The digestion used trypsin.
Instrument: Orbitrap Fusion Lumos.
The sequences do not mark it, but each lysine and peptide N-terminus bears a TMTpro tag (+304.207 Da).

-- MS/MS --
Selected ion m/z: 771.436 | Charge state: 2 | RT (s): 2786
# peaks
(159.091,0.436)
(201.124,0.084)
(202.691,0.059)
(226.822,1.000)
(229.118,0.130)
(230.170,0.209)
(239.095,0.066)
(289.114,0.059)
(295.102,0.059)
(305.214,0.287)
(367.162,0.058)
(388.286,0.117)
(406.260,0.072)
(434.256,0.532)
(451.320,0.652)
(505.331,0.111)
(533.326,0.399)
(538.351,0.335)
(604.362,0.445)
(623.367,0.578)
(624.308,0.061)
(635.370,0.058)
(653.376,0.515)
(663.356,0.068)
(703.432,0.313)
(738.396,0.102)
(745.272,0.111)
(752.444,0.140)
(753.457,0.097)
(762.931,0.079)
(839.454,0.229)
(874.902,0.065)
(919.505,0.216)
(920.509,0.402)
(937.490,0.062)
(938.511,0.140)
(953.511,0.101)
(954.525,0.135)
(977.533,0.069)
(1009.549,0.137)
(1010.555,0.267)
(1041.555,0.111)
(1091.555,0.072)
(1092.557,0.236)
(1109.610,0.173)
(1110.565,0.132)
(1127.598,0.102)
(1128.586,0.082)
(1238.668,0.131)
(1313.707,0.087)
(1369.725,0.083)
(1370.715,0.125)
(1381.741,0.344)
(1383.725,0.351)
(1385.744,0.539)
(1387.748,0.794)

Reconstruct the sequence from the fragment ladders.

The neutral mass calculated from the precursor m/z 771.436 and charge 2+ is 1540.857 Da.

Start at 19.018 (water plus a proton) and follow the y series from the C-terminus:
y1 451.320: +432.302 = K(+304.21)
y3 623.367: +172.047 = perhaps D + G (order unknown)
y4 738.396: +115.029 = D
y6 938.511: +200.115 = perhaps L/I + S, or T + V (order unknown)
y7 1009.549: +71.038 = A
Spacing between the final y ion and MH+: 532.32 = perhaps D + L/I, or E + V, or M + P, after taking off the terminal +304.21 (order unknown)

b series (read from the N-terminus; start 1.007, a proton):
b1 434.256: +433.249 = E with the terminal +304.21
b2 533.326: +99.070 = V
b3 604.362: +71.036 = A
b4 703.432: +99.070 = V
b6 919.505: +216.073 = perhaps D + T, or E + S (order unknown)
b8 1091.555: +172.050 = perhaps D + G (order unknown)
Taking water and the last b ion from MH+ leaves 432.30 = K(+304.21)

Given the precursor mass, the b ion at 703.432 and the y ion at 738.396 break bonds that are 101.04 apart: T

Sequence with mass gaps: EVAVTD[172.050]K.

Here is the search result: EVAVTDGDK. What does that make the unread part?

GD accounts for the 172.050 gap (calc. 172.048).
The peptide's calculated mass is 1540.859 Da.

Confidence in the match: confident, 99%
What each peak is: y1 451.320; y3 623.367; b1 434.256; b3 604.362; y6-H2O 920.509; b2 533.326; b4 703.432; whole tag 305.214; b6 919.505; y6 938.511; y7 1009.549; a2 505.331; y4 738.396; precursor-NH3^2+ 762.931; b8 1091.555; a1 406.260